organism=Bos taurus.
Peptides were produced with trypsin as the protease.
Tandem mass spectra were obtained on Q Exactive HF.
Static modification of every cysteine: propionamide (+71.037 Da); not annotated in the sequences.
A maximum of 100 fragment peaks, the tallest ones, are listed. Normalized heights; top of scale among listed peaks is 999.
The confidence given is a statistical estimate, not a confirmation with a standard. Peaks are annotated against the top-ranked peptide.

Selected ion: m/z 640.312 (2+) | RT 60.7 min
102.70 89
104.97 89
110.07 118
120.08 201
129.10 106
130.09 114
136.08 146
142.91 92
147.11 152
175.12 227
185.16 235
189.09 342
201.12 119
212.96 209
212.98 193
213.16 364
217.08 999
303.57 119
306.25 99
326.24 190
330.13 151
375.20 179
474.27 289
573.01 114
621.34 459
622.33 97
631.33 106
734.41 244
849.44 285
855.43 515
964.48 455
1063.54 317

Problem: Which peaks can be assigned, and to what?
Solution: 175.12 (y1 +R); 375.20 (y3 +AE); 474.27 (y4 +V); 621.34 (y5 +F); 734.41 (y6 +L); 849.44 (y7 +D); 964.48 (y8 +D); 1063.54 (y9 +V); 217.08 (b2 +SE); 189.09 (a2); 330.13 (internal VDD); 120.08 (imm F)

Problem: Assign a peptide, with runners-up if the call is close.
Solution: SEVDDLFVAER (near certain, 99%)

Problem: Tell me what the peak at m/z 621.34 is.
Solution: The signal at m/z 621.34 corresponds to y5, namely the last 5 residues (FVAER), charge 1+.

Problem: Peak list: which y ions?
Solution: y1, y3, y4, y5, y6, y7, y8 and y9.

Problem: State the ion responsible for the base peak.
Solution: m/z 217.08 represents b2, namely the first 2 residues (SE), charge 1+.

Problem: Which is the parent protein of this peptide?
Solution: Rho guanine nucleotide exchange factor 12 (ARHGEF12, A0A3Q1MN47), residues 1203 to 1213 (not unique: other genes encoding it, 1).